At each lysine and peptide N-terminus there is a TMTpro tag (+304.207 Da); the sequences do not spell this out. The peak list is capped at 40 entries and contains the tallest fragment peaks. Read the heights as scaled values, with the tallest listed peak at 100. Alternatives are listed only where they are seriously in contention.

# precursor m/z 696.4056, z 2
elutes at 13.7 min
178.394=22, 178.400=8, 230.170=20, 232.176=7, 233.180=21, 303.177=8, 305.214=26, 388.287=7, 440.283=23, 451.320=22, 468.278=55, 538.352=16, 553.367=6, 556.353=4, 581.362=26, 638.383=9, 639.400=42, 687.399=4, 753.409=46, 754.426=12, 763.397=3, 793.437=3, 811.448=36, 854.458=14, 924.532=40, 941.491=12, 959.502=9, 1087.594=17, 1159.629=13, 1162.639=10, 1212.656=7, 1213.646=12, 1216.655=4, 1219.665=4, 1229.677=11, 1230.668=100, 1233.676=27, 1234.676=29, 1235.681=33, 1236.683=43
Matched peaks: 451.320 -> y1 | 538.352 -> y2 | 639.400 -> y3 | 754.426 -> y4 | 811.448 -> y5 | 924.532 -> y6 | 468.278 -> b1 | 581.362 -> b2 | 638.383 -> b3 | 753.409 -> b4 | 854.458 -> b5 | 941.491 -> b6 | 793.437 -> y5-H2O | 440.283 -> a1 | 553.367 -> a2 | 687.399 -> precursor-H2O++ | 305.214 -> cleaved tag
Possible sequences:
#1 YLGDTSK: confident
Mods: only the fixed ones
Chemical formula: C50[13C]14H104N10[15N]4O19
Precursor error: +0.9 ppm
Share of listed intensity explained: 48%
Cleavages seen: 6 of 6
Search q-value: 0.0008
Source protein: Saccharopepsin (PEP4, P07267)
Taxon: Saccharomyces cerevisiae
Observed mass: 1390.797 Da
Termini: one end was not made by the enzyme

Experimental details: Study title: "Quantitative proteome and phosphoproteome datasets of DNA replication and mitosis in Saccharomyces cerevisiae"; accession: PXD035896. Source species: Saccharomyces cerevisiae. The protease here was trypsin. For these spectra the fragmentation method was HCD.